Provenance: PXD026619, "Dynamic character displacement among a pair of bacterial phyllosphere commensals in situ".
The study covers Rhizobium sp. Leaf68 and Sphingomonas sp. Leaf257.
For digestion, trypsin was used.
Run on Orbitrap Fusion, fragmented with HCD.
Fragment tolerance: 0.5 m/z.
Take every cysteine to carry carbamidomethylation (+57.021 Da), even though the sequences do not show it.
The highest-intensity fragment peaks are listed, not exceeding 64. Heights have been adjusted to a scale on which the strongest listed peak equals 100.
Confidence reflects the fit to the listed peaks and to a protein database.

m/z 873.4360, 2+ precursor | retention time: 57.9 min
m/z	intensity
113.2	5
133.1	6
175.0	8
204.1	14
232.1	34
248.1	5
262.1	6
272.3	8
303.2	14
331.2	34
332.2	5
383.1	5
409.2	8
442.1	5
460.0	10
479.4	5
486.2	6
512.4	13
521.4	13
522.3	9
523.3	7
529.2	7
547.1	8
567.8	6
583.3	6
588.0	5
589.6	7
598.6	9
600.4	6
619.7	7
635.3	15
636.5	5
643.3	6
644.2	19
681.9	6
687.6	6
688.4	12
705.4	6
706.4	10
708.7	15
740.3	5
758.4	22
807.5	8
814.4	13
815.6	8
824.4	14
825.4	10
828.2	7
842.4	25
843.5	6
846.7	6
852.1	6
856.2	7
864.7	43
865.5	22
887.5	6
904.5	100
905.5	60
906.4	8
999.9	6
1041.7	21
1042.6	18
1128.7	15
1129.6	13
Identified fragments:
- a1, 133.1
- y1, 175.0
- a2, 204.1
- b2, 232.1
- y2, 262.1
- a3, 303.2
- b3, 331.2
- y3, 409.2
- b4-18, 442.1
- y9-18^2+, 512.4
- y9^2+, 521.4
- b5-18, 529.2
- y5, 635.3
- y5 isotope, 636.5
- y12^2+, 644.2
- y6-18, 688.4
- b7, 705.4
- y6, 706.4
- y13^2+, 708.7
- y7, 807.5
- a8, 814.4
- b8-18, 824.4
- b8, 842.4
- b8 isotope, 843.5
- prec-18^2+, 864.7
- y8-17, 887.5
- y8, 904.5
- y8 isotope, 905.5
- y9, 1041.7
- y9 isotope, 1042.6
- y10, 1128.7
- y10 isotope, 1129.6
Best match: CAVESASHPTALIFSR
Match confidence: 0.99
Mods: only the fixed ones | Precursor error: +0.5 ppm | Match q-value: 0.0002 | Precursor neutral mass: 1744.857 Da | Residues the ladder does not order: C1-A2, S5-A6